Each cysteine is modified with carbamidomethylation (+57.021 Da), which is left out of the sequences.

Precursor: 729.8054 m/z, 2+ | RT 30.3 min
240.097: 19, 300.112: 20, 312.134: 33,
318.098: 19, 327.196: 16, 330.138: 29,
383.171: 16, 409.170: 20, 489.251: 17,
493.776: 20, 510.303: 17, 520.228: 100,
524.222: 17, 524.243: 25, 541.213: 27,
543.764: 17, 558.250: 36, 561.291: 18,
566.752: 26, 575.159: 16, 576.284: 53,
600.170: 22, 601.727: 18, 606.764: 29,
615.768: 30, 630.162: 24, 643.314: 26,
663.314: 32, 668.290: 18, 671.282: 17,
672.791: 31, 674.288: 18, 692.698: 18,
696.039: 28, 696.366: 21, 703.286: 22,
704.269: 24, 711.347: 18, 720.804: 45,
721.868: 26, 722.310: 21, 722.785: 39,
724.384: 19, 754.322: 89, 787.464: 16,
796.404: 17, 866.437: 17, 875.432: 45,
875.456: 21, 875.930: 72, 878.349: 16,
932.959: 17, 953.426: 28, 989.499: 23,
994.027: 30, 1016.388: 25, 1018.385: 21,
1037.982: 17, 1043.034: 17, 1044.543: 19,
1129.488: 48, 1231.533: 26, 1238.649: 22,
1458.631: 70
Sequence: NNTLDM[Oxidation]SFGQCR
Certainty: confident, 99%
Mods: oxidation on M6
Calculated mass: 1457.6027 Da
Mass error: -4.5 ppm
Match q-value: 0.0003
From protein: UrcA family protein (CCNA_03906, A0A0H3IFN4)
Position in protein: 73-84
Taxon: Caulobacter vibrioides
Order taken from the database: S7-F8, G9-R12
Peaks accounted for: y4+ = 520.228 | y6+ = 754.322 | y9+ = 1129.488 | p-H2O++ = 720.804 | b5+ = 558.250 | b3-H2O+ = 312.134 | y11++ = 672.791 | y10++ = 615.768 | b3+ = 330.138 | y10-H2O++ = 606.764 | y8+ = 1016.388

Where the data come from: Sample species: Caulobacter vibrioides NA1000. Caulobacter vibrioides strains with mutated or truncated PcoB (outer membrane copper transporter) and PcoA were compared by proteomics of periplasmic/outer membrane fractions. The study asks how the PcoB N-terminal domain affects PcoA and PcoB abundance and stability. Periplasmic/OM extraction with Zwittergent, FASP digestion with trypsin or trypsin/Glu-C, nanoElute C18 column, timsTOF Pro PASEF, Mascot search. Conditions of this sample: strain: NA1000; medium: PYE. Digestion: trypsin. The instrument was timsTOF Pro.